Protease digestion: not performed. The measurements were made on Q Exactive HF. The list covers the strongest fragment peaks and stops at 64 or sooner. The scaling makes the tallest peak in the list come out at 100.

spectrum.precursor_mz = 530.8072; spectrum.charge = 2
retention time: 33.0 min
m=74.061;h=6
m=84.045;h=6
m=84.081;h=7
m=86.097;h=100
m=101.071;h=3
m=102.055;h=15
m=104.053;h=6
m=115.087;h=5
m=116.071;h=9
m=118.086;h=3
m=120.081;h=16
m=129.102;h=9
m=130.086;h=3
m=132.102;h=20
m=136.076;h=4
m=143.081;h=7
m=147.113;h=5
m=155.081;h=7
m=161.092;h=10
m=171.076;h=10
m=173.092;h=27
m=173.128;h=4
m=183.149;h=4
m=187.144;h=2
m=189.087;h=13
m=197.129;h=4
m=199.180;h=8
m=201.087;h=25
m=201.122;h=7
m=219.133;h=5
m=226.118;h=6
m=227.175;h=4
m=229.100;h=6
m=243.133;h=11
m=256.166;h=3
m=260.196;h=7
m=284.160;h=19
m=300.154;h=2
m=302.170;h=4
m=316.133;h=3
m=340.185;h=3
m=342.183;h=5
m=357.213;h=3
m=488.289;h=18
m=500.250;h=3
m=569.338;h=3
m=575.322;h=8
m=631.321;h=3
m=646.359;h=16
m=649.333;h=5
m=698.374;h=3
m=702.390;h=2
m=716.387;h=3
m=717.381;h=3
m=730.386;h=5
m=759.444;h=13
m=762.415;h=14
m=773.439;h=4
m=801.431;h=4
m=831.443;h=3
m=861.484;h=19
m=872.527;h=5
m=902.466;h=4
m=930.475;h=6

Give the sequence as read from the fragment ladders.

Precursor record: m/z 530.8072 | charge 2+ | neutral mass 1059.600 Da.

Reading the y ions from the C-terminus, with water plus a proton (19.018) as the start:
y1 147.113: +128.095 = K
y2 260.196: +113.083 = L/I
y4 488.289: +228.093 = tentatively D + L/I, or E + V, or M + P, or N + N, order unknown
y5 575.322: +87.033 = S
y6 646.359: +71.037 = A
y7 759.444: +113.085 = L/I
y8 872.527: +113.083 = L/I
From the end of the y ladder to the whole peptide (MH+): 188.08 = tentatively G + M, or S + T, order unknown

b ladder, starting at 1.007 for a proton, read from the N-terminus:
b2 189.087: +188.080 = tentatively G + M, or S + T, order unknown
b3 302.170: +113.083 = L/I

Putting the steps together: <gap 188.080>LLAS<gap 228.093>LK. This is not a full sequence. Read L as L or I.

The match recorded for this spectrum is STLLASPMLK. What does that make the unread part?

ST accounts for the 188.080 gap (calc. 188.080).
PM accounts for the 228.093 gap (calc. 228.093).
The whole peptide comes to 1059.600 Da, against 1059.600 measured.

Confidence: high
Peak labels: 74.061: T immonium, 84.081: K-NH3 immonium, 86.097: L/I immonium, 104.053: M immonium, 129.102: y1-H2O, 130.086: y1-NH3, 147.113: y1, 161.092: a2, 171.076: b2-H2O, 189.087: b2, 199.180: internal-LL-CO, 227.175: internal-LL, 229.100: internal-PM, 260.196: y2, 284.160: b3-H2O, 302.170: b3, 316.133: internal-SPM, 342.183: internal-PML, 488.289: y4, 575.322: y5, 646.359: y6, 759.444: y7, 872.527: y8